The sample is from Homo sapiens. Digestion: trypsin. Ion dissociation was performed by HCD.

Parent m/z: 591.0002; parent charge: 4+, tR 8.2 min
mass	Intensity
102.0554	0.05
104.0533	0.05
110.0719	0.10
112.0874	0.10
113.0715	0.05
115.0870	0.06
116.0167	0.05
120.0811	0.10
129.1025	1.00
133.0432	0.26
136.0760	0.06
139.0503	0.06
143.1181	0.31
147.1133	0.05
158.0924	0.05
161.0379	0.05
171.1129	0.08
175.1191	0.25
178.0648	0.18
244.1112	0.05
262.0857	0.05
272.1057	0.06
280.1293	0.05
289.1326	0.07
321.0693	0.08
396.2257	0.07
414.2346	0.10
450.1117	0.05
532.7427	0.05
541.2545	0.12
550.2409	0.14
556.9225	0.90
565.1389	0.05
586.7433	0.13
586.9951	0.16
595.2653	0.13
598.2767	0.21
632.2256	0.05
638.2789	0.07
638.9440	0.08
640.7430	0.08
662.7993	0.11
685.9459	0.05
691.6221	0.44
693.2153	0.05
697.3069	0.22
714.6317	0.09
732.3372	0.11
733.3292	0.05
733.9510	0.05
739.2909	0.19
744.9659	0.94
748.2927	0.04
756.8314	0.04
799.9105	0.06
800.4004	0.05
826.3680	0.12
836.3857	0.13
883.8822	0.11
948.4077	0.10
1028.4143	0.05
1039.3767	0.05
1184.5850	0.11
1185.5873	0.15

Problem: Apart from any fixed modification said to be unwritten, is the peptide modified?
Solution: Modified: yes (carbamidomethylation on C2, carbamidomethylation on C3 and carbamidomethylation on C16).

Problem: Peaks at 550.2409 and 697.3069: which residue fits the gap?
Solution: Observed difference: 147.0660. Matching residue: phenylalanine (F). Residue mass: 147.0684.

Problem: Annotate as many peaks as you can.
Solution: y1 (175.12); y4 (550.24); y5 (697.31); y8^2 (541.25); y9^2 (598.28); y10^2 (662.80); y13^3 (556.92); y14^3 (595.27); y15^3 (638.28); y16^3 (691.62); y17^3 (744.97); b2 (289.13); b10^2 (640.74); y1-NH3 (158.09); y6-NH3 (836.39); y8-NH3^2 (532.74); y11-NH3^2 (732.34); y13-NH3^2 (826.37); y14-NH3^2 (883.88); y15-NH3^2 (948.41); y16-NH3^2 (1028.41); b2-NH3 (272.11); b10-NH3^2 (632.23); precursor-NH3^4 (586.74); int C(+57.02)C(+57.02) (321.07); int C(+57.02)C(+57.02)E (450.11); int C(+57.02)C(+57.02)ED (565.14); E immonium (102.06); M immonium (104.05); R-NH3 immonium (112.09); F immonium (120.08); C(cam) immonium (133.04); precursor-NH3^4 iso1 (587.00)

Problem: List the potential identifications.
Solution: {"KC(+57.02)C(+57.02)EDGMRENPMRFSC(+57.02)QR": 0.99}

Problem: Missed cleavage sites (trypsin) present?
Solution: The number of missed sites is 3: after K1, R8 and R13.

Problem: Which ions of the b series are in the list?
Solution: b2 and b10.

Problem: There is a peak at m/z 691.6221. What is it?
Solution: m/z 691.6221 is identified as y16^3, representing the last 16 residues (CEDGMRENPMRFSCQR), charge 3+.

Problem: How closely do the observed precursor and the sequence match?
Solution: Computed m/z 590.9998, giving +0.7 ppm error.